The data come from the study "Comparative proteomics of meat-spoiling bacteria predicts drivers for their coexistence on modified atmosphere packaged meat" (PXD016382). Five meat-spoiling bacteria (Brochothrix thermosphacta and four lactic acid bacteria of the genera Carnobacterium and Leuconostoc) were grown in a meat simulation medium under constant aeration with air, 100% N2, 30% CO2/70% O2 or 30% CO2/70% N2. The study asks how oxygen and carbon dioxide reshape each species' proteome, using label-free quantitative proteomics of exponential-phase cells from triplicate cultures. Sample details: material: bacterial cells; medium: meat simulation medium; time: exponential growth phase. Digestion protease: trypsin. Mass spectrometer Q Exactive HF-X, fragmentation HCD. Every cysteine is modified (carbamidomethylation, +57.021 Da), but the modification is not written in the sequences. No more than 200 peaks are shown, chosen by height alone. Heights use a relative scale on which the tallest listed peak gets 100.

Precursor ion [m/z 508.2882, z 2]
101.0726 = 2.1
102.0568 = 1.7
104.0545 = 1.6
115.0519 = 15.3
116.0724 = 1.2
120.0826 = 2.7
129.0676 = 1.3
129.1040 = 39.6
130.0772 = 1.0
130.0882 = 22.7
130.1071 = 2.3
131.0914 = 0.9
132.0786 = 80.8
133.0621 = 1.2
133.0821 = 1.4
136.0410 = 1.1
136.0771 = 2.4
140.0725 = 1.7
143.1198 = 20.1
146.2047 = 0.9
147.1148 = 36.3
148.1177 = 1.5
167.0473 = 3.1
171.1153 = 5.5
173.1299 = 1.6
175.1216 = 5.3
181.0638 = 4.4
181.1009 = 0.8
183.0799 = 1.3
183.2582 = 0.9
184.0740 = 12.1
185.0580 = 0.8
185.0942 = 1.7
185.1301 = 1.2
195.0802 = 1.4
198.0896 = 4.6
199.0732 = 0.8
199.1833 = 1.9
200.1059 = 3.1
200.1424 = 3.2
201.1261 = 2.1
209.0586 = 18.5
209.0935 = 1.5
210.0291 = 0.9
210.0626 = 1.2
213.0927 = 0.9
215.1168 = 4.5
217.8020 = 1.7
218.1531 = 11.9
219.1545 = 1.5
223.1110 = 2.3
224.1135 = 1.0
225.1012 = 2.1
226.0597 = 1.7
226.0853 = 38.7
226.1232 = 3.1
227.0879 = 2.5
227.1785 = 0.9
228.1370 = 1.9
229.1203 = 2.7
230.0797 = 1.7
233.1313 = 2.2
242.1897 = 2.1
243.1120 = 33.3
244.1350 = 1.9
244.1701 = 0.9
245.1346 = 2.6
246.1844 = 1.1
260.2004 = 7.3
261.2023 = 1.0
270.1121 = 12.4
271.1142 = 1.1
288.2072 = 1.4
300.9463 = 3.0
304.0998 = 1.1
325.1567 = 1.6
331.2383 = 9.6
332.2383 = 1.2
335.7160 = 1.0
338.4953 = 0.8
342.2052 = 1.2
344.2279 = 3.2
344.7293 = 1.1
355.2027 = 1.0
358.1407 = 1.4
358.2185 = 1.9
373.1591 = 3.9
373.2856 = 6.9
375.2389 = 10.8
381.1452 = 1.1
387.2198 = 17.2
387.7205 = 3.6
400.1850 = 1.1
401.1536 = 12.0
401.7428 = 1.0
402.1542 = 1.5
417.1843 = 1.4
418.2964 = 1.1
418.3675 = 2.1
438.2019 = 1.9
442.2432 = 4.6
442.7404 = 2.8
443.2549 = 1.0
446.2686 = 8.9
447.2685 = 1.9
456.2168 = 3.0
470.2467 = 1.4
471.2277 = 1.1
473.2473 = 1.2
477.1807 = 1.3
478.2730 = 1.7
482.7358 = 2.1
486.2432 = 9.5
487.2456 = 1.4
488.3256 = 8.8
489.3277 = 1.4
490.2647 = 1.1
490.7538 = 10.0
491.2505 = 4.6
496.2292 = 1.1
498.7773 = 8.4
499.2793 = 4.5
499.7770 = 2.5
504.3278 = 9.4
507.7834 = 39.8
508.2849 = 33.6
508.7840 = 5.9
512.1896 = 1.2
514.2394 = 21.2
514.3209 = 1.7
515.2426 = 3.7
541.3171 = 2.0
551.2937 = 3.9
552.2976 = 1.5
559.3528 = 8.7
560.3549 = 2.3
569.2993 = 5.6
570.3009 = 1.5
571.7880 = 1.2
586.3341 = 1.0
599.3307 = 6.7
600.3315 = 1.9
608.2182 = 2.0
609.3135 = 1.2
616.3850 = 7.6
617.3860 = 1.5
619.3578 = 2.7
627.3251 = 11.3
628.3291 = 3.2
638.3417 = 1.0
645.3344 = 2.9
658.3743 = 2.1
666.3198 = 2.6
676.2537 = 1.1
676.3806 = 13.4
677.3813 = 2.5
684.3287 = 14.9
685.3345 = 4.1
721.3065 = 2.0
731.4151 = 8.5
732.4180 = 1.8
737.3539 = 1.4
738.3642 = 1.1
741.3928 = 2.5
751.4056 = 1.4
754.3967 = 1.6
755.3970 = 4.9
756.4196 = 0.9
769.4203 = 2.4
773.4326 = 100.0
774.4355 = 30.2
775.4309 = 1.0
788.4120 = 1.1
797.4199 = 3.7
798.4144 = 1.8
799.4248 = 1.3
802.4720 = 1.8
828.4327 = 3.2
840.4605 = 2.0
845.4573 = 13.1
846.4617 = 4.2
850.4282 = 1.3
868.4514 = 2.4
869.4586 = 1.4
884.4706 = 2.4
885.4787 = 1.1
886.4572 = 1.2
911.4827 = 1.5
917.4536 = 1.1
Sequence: GLNDQISLR
Confidence in the match: 0.90
Next best: none
Modifications: none
Precursor error: +15.8 ppm
Share of listed intensity explained: 13%
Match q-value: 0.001
From protein: Pantothenate kinase (coaA, A0AAW9JZQ3)
Protein positions: 36-44
Assignments: 101.0726 [Q immonium], 143.1198 [a2], 171.1153 [b2], 175.1216 [y1], 288.2072 [y2], 375.2389 [y3], 400.1850 [b4], 488.3256 [y4], 489.3277 [y4 isotope], 508.2849 [prec++], 508.7840 [prec++ isotope], 616.3850 [y5], 617.3860 [y5 isotope], 731.4151 [y6], 732.4180 [y6 isotope], 828.4327 [y7-NH3], 845.4573 [y7], 846.4617 [y7 isotope]
Another precursor seems to contribute: NQPGDMLLK, 2+, precursor 508.27. Ions: 147.1148 [y1], 243.1120 [b2], 260.2004 [y2], 373.2856 [y3], 504.3278 [y4], 619.3578 [y5], 676.3806 [y6], 773.4326 [y7]